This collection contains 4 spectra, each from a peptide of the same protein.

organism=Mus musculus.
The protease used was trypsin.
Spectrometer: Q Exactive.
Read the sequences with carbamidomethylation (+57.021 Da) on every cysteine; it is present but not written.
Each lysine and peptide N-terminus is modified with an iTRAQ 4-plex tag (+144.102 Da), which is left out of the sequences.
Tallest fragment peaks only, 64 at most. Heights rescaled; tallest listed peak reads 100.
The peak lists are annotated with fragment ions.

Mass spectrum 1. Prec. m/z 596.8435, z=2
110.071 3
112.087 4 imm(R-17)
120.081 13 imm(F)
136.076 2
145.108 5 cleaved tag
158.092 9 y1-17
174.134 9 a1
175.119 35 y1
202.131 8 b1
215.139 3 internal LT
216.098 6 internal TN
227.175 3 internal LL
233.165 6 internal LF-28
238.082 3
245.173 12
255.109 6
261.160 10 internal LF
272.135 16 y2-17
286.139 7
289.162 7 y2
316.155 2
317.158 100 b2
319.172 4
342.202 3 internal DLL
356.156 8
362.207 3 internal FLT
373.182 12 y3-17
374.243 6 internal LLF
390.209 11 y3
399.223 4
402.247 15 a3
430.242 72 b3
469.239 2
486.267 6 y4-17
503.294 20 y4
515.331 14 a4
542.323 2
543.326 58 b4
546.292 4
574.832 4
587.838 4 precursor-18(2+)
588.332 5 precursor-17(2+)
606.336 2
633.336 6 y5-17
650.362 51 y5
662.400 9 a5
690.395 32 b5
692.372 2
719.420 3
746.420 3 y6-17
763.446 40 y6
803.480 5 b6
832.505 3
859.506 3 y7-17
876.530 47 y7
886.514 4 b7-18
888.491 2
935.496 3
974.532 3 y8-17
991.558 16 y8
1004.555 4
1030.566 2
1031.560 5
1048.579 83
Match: GDLLFLTNR (near certain)

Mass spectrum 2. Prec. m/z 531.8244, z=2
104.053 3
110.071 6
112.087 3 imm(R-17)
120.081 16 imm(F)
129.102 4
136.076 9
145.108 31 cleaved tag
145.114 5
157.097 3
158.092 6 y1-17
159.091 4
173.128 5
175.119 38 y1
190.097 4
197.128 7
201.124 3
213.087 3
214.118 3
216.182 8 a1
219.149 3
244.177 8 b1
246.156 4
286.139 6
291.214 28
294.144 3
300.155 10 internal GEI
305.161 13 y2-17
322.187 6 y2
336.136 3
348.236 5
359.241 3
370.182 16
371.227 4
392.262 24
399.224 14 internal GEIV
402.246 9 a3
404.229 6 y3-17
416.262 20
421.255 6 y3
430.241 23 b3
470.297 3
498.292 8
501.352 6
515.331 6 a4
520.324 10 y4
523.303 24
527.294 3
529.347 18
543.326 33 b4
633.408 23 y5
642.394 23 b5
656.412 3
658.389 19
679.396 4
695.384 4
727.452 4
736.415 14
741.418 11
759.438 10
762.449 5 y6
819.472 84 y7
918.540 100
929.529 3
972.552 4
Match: VGEIVVFR (near certain)

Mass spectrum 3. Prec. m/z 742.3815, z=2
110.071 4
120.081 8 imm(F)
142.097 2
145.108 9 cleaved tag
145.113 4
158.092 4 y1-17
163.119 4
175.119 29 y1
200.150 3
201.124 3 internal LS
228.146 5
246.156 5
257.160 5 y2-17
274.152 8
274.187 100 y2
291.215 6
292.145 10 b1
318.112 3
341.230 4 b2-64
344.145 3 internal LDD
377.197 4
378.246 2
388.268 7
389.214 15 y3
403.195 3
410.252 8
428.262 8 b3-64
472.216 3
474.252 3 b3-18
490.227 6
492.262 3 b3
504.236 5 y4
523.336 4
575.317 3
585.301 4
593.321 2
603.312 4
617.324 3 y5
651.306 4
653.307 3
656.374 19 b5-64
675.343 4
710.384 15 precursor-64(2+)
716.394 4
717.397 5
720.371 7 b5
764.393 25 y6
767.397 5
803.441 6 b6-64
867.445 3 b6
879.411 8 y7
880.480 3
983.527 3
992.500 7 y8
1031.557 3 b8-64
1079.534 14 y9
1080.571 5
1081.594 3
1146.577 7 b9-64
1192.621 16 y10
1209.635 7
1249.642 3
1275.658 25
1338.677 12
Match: M[Oxidation]LSLDFLDDVR (near certain)

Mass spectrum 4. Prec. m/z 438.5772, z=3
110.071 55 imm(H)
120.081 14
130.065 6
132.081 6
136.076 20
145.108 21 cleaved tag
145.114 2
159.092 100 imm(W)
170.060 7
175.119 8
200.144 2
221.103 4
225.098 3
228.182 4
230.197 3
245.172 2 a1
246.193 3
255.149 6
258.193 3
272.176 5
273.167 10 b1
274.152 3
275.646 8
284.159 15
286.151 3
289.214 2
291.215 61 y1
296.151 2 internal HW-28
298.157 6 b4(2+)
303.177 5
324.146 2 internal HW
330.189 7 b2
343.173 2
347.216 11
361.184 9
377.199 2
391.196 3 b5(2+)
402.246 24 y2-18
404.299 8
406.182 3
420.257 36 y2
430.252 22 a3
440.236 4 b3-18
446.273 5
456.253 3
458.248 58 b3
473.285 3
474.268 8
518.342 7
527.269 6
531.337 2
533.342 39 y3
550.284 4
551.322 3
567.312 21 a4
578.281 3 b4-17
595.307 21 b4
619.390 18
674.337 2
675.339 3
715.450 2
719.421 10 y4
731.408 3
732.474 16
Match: QGQHWLEK (near certain)

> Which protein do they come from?
Signal peptidase complex catalytic subunit SEC11A (Sec11a, Q9R0P6).

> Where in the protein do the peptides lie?
MLSLDFLDDVR (1-11), GDLLFLTNR (64-72), VGEIVVFR (79-86), QGQHWLEK (128-135).

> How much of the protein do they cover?
Coverage = 36/179 residues = 20%.